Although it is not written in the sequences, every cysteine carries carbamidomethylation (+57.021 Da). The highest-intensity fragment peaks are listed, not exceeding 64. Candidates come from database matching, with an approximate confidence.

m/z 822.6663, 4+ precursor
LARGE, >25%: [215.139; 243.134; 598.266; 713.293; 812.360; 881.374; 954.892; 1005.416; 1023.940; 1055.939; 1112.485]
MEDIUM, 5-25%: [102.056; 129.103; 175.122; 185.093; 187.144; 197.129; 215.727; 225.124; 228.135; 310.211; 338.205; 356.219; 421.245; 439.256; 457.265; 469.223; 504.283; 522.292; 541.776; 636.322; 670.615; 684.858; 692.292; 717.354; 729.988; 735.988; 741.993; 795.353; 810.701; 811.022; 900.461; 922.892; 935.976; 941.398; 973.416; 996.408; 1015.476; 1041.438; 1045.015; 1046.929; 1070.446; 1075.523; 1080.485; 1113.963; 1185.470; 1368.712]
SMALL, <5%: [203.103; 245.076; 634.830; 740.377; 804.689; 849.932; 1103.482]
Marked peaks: 1368.71 y(11), 684.86 y(11)^2, 849.93 y(14)^2, 900.46 y(15)^2, 935.98 y(16)^2, 1045.02 y(18)^2, 228.14 b(2), 129.10 y(1)-H2O, 740.38 y(12)-NH3^2, 541.78 b(10)-H2O^2, 634.83 b(12)-H2O^2, 102.06 imm. E
Sequence: LNSEGKLEQTVSMATTTQPMTQHLHITYK
Confidence: 0.90
PTMs: none | Molecular formula: C141H231N39O47S2 | Monoisotopic mass: 3286.6326 Da | Error: +1.1 ppm | Intensity explained: 9% | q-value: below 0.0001 | Species: Mus musculus | Neutral mass: 3286.636 Da | Order not fixed by the main ion series: L1-N2, S3-V11, S12-M13, T16-Q18, P19-K29

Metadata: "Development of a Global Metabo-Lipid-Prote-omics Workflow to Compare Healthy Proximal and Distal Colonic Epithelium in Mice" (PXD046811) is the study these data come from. The specimen is from Mus musculus. Conditions of this sample: genotype: wild type; health: healthy. The digest was prepared with trypsin. How were the spectra acquired? On Q Exactive HF-X, using HCD.